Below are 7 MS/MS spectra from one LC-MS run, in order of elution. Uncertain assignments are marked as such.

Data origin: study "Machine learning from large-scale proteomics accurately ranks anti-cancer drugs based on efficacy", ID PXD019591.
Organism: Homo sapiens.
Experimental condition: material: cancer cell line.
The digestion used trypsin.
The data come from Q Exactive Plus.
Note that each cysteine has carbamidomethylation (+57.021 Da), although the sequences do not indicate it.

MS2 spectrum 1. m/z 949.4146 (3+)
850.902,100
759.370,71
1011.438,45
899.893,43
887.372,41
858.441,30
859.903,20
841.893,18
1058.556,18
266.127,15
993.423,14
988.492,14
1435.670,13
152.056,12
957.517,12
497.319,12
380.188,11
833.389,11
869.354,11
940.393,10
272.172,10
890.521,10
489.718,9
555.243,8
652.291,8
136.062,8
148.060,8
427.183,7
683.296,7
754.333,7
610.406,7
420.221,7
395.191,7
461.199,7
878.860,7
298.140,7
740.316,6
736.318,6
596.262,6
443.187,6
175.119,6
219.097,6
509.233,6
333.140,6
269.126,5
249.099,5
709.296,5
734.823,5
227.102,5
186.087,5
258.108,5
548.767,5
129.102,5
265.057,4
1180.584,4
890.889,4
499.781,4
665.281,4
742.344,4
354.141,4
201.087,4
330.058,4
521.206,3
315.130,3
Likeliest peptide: S(ph)PSPGPNHTSNSSNASNATVVPQNSSAR isolated at M+1
Conf.: 0.30
Not ruled out: SPSPGPNHTSNSS(ph)NASN(deam)ATVVPQNSSAR (0.20); SPSPGPNHTSNSS(ph)N(deam)ASNATVVPQNSSAR (0.15); SPSPGPN(deam)HTSNSS(ph)NASNATVVPQNSSAR (0.10); other (0.25)
Explained peaks (best match): 175.119 [y(1)] | 265.057 [b(2)] | 269.126 [internal GPN] | 380.188 [y(7)++] | 420.221 [y(4)] | 709.296 [b(15)-H3PO4++] | 742.344 [y(7)-NH3] | 759.370 [y(7)] | 858.441 [y(8)] | 957.517 [y(9)] | 1058.556 [y(10)]

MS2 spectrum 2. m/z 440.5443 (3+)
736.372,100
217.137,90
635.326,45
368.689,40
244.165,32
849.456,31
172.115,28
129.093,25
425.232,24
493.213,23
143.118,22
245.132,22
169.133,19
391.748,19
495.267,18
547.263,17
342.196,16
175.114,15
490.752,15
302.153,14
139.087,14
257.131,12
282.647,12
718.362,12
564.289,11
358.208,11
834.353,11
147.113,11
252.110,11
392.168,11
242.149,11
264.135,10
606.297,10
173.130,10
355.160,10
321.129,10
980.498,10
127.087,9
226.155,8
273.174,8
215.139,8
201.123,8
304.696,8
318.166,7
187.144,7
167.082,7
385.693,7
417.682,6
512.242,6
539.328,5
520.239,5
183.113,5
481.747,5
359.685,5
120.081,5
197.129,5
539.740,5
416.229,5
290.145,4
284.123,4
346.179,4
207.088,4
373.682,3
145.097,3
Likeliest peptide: AGIMITAS(ph)HNPK
Conf.: 0.99
Not ruled out: none found
Explained peaks: 147.113 [y(1)] | 187.144 [internal IT-CO] | 197.129 [internal IT-H2O] | 215.139 [internal IT] | 217.137 [internal IM-CO] | 226.155 [y(2)-H2O] | 242.149 [b(3)] | 244.165 [y(2)] | 245.132 [internal IM] | 252.110 [internal HN] | 282.647 [y(5)-H3PO4++] | 302.153 [internal GIM] | 318.166 [y(6)-H3PO4++] | 346.179 [internal MIT] | 358.208 [y(3)] | 368.689 [y(7)-H3PO4++] | 417.682 [y(7)++] | 425.232 [y(8)-H3PO4++] | 490.752 [y(9)-H3PO4++] | 495.267 [y(4)] | 539.740 [y(9)++] | 564.289 [y(5)-H3PO4] | 635.326 [y(6)-H3PO4] | 736.372 [y(7)-H3PO4] | 834.353 [y(7)] | 849.456 [y(8)-H3PO4] | 980.498 [y(9)-H3PO4]

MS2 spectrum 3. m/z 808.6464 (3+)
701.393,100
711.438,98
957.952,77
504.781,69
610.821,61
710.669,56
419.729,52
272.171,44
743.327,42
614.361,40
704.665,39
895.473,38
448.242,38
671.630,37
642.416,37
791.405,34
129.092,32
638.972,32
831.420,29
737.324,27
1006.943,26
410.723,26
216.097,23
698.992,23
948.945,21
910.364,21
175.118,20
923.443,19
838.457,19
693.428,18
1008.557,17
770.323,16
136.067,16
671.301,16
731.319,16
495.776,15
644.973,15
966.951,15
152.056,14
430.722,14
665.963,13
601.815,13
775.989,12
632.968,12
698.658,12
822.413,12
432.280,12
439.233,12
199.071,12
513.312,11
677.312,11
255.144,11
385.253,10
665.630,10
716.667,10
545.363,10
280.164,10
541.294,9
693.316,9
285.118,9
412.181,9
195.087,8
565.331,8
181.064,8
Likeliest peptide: TNS(ph)S(ph)DSERS(ph)PDLGHSTQIPR
Conf.: 0.75
Not ruled out: TNS(ph)S(ph)DS(ph)ERSPDLGHSTQIPR (0.15)
Explained peaks (best match): 175.118 [y(1)] | 195.087 [internal GH] | 199.071 [b(2)-NH3] | 216.097 [b(2)] | 255.144 [y(2)-NH3] | 272.171 [y(2)] | 285.118 [b(3)-H3PO4] | 385.253 [y(3)] | 410.723 [y(7)-H2O++] | 419.729 [y(7)++] | 439.233 [y(8)-H2O++] | 448.242 [y(8)++] | 495.776 [y(9)-H2O++] | 504.781 [y(9)++] | 513.312 [y(4)] | 601.815 [y(11)-H2O++] | 610.821 [y(11)++] | 614.361 [y(5)] | 701.393 [y(6)] | 775.989 [precursor-H3PO4+++] | 831.420 [y(15)-H3PO4++] | 838.457 [y(7)] | 895.473 [y(8)] | 1008.557 [y(9)]

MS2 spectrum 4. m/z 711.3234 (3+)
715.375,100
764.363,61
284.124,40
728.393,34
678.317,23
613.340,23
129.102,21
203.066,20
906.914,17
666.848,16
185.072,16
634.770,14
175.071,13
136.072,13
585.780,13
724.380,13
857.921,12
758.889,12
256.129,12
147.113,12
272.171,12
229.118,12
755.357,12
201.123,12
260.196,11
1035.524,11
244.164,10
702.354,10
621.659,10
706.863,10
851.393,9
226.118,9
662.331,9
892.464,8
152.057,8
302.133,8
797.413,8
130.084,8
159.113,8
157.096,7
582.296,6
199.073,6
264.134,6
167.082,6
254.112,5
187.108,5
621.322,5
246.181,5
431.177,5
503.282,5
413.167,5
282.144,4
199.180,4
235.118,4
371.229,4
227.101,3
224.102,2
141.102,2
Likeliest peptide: DSVESSPPSITHS(ph)PQNELK
Conf.: 0.95
Not ruled out: none found
Explained peaks: 129.102 [y(1)-H2O] | 130.084 [y(1)-NH3] | 147.113 [y(1)] | 159.113 [internal SV-CO] | 175.071 [a(2)] | 187.108 [internal SV] | 201.123 [internal SI] | 203.066 [b(2)] | 226.118 [internal PQ] | 229.118 [internal VE] | 260.196 [y(2)] | 264.134 [internal SPP-H2O] | 282.144 [internal SPP] | 284.124 [b(3)-H2O] | 302.133 [b(3)] | 371.229 [y(3)-H2O] | 413.167 [b(4)-H2O] | 431.177 [b(4)] | 503.282 [y(4)] | 666.848 [y(12)-H3PO4++] | 715.375 [y(13)-H3PO4++] | 728.393 [y(6)] | 755.357 [y(13)-H2O++] | 758.889 [y(14)-H3PO4++] | 764.363 [y(13)++] | 797.413 [y(7)-H3PO4] | 851.393 [y(15)++] | 906.914 [y(16)-H2O++] | 1035.524 [y(9)-H3PO4]

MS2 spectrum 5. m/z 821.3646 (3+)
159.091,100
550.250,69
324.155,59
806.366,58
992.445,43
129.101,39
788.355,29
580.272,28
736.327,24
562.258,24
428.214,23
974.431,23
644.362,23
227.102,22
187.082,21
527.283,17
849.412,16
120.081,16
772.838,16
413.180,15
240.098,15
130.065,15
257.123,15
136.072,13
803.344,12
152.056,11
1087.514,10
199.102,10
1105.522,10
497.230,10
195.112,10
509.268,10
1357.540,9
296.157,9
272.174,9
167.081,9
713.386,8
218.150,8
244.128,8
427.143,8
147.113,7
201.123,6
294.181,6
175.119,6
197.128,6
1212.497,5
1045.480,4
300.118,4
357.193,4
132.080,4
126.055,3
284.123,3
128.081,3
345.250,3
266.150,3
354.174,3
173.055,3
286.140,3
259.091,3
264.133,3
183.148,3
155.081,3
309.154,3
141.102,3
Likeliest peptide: QQPPEPEWIGDGESTS(ph)PSDKVV
Conf.: 0.85
Not ruled out: other (0.15)
Explained peaks: 159.091 [immonium W] | 173.055 [internal GD] | 195.112 [internal PP] | 227.102 [internal PE] | 240.098 [b(2)-NH3] | 244.128 [internal DK] | 257.123 [b(2)] | 286.140 [internal IGD] | 300.118 [internal PSD] | 324.155 [internal PPE] | 345.250 [y(3)] | 354.174 [b(3)] | 357.193 [y(7)-H3PO4++] | 413.180 [internal PEW] | 428.214 [internal PSDK] | 527.283 [internal PSDKV] | 550.250 [internal PPEPE] | 562.258 [b(5)-H2O] | 580.272 [b(5)] | 644.362 [y(6)] | 713.386 [y(7)-H3PO4] | 736.327 [internal PPEPEW] | 788.355 [b(7)-H2O] | 806.366 [b(7)] | 974.431 [b(8)-H2O] | 992.445 [b(8)] | 1087.514 [b(9)-H2O] | 1105.522 [b(9)] | 1357.540 [y(13)]

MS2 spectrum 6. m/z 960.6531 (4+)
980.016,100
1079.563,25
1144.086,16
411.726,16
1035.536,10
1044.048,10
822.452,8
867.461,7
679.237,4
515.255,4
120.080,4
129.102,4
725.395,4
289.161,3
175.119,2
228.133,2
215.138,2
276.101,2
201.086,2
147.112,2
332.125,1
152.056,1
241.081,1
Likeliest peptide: KS(ph)AS(ph)S(ph)ES(ph)EAENLEAQPQSTVRPEEIPPIPENR
Conf.: 0.80
Not ruled out: other (0.20)
Explained peaks: 175.119 [y(1)] | 201.086 [internal EA] | 228.133 [internal NL] | 289.161 [y(2)] | 411.726 [y(7)++] | 515.255 [y(4)] | 725.395 [y(6)] | 822.452 [y(7)] | 867.461 [y(15)++] | 980.016 [y(17)++] | 1035.536 [y(18)-NH3++] | 1044.048 [y(18)++] | 1079.563 [y(19)++] | 1144.086 [y(20)++]

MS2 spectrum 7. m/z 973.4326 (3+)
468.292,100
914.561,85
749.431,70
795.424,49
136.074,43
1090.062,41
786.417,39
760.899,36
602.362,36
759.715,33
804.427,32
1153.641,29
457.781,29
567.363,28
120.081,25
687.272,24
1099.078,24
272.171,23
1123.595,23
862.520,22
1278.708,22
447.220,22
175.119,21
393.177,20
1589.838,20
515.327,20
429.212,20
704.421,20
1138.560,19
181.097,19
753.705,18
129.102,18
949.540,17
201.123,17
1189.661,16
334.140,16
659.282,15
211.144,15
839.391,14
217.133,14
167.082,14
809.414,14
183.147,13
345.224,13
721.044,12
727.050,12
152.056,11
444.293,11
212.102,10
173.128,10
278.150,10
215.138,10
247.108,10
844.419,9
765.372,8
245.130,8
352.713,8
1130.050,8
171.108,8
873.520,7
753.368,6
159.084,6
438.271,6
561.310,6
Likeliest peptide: ISYT(ph)PPES(ph)PVPS(ph)YASSTPLHVPVPR
Conf.: 0.75
Not ruled out: other (0.25)
Explained peaks: 136.074 [immonium Y] | 173.128 [a(2)] | 175.119 [y(1)] | 201.123 [b(2)] | 272.171 [y(2)] | 352.713 [y(6)++] | 447.220 [b(4)-H3PO4] | 457.781 [y(8)++] | 468.292 [y(4)] | 567.363 [y(5)] | 687.272 [internal PPES(ph)PV] | 704.421 [y(6)] | 795.424 [y(15)-H3PO4++] | 844.419 [y(15)++] | 914.561 [y(8)] | 1138.560 [y(21)-H3PO4++] | 1189.661 [y(11)] | 1589.838 [y(15)-H3PO4]